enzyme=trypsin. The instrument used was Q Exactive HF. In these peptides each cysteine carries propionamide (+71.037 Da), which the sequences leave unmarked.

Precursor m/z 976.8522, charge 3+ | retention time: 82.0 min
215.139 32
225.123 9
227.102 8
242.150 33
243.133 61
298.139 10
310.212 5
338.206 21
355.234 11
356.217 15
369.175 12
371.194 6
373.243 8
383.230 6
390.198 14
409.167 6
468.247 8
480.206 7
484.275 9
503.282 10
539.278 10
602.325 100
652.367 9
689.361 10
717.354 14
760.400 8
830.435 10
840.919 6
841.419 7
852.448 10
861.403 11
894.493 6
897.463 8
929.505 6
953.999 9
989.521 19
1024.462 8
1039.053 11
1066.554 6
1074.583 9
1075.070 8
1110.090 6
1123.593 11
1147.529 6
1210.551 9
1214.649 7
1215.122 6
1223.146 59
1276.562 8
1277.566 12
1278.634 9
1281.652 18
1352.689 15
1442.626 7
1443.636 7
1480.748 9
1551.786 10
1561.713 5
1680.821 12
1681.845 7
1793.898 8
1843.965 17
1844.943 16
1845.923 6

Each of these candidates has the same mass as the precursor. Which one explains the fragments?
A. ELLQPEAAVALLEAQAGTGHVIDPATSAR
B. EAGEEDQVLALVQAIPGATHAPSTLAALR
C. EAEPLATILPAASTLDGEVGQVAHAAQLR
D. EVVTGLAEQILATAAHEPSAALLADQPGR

It's A: ELLQPEAAVALLEAQAGTGHVIDPATSAR. Count of matched b and y ions: 24 for A, 0 for B, 0 for C and 0 for D.

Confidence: 0.99
Identified fragments: y(6) = 602.325, y(7) = 717.354, y(8) = 830.435, y(9) = 929.505, y(10) = 1066.554, y(11) = 1123.593, y(13) = 1281.652, y(14) = 1352.689, y(15) = 1480.748, y(16) = 1551.786, y(17) = 1680.821, y(17)++ = 840.919, y(18) = 1793.898, y(18)++ = 897.463, y(19)++ = 953.999, y(20)++ = 989.521, y(21)++ = 1039.053, y(22)++ = 1074.583, y(23)++ = 1110.090, y(25)++ = 1223.146, b(2) = 243.133, b(3) = 356.217, b(4) = 484.275, b(8) = 852.448, b(2)-H2O = 225.123, b(3)-H2O = 338.206, a(2) = 215.139, internal PE = 227.102, internal LQ = 242.150, internal PEA = 298.139, internal LLQ = 355.234, internal PEAA = 369.175, internal EAAV = 371.194, internal LQPE = 468.247, internal PEAAVA = 539.278, y(17)++ M+1 = 841.419